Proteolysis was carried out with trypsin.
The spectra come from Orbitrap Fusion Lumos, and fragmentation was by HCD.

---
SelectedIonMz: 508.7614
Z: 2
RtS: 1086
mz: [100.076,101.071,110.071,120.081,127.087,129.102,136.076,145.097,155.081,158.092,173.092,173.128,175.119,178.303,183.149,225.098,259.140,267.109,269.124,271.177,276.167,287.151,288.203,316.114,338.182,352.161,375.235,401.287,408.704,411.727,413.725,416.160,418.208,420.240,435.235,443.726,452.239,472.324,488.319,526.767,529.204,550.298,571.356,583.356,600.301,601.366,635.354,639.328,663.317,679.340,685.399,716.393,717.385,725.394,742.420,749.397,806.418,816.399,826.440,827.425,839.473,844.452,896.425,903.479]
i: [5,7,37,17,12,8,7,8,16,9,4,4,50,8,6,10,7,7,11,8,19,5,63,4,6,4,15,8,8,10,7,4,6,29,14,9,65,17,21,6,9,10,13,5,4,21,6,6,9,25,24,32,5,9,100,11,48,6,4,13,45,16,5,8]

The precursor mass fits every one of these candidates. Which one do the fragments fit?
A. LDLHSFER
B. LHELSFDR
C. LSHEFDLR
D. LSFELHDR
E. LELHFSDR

C, peptide LSHEFDLR. Looking at matched b and y ions, we get 1 for A, 1 for B, 7 for C, 3 for D and 1 for E.

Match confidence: 0.99
Ions assigned: 110.07: immonium H | 120.08: immonium F | 158.09: y1-NH3 | 173.13: a2 | 175.12: y1 | 271.18: y2-NH3 | 288.20: y2 | 338.18: b3 | 408.70: y6(2+) | 529.20: int HEFD | 550.30: y4 | 679.34: y5 | 816.40: y6
Another precursor seems to contribute: ATQDEALLR (2+), giving 173.09: b2 | 401.29: y3 | 472.32: y4 | 601.37: y5 | 716.39: y6 | 844.45: y7